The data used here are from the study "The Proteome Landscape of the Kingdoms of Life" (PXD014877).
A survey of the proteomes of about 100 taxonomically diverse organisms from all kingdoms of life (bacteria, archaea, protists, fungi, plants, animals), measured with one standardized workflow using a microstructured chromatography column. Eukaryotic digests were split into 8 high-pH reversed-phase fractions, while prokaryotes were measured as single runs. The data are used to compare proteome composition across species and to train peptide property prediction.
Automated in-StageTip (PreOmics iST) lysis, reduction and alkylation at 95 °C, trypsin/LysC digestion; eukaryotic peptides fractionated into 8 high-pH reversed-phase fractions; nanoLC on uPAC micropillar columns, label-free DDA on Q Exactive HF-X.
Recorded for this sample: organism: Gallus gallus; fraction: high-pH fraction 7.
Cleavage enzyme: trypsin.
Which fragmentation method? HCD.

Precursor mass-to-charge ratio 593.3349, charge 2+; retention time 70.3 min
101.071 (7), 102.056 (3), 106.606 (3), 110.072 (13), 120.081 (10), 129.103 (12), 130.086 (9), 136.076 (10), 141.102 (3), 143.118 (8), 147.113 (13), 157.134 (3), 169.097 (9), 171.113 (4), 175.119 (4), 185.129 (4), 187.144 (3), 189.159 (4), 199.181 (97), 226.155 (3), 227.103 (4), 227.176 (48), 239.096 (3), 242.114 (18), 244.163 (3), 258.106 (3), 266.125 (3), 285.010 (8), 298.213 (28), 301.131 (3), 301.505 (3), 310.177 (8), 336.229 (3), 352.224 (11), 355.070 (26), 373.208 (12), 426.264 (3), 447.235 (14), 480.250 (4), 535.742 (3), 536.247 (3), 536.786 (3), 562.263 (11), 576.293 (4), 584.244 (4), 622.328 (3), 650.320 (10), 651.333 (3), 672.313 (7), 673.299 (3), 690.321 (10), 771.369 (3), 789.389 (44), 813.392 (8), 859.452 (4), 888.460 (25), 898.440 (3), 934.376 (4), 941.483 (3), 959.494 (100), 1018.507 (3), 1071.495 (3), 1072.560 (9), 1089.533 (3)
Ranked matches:
- IIAVVQDHYK, 99%
Backbone bonds with an ion: 8 of 9; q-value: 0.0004; Protein: LEM domain-containing protein 2 (LEMD2, A0A8V1AFN1); Residues: 630-639; Organism: Gallus gallus; Neutral mass: 1184.655 Da
Annotation:
ion	m/z
immonium Q	101.071
immonium H	110.072
y1-H2O	129.103
y1-NH3	130.086
immonium Y	136.076
internal-AV-CO	143.118
y1	147.113
internal-IA-CO	157.134
internal-AV	171.113
internal-IA	185.129
a2	199.181
b2	227.176
b3	298.213
internal-HY	301.131
y2	310.177
y3	447.235
y8++	480.250
y4	562.263
y5-H2O	672.313
y5-NH3	673.299
y5	690.321
y6	789.389
y7	888.460
y8-H2O	941.483
y8	959.494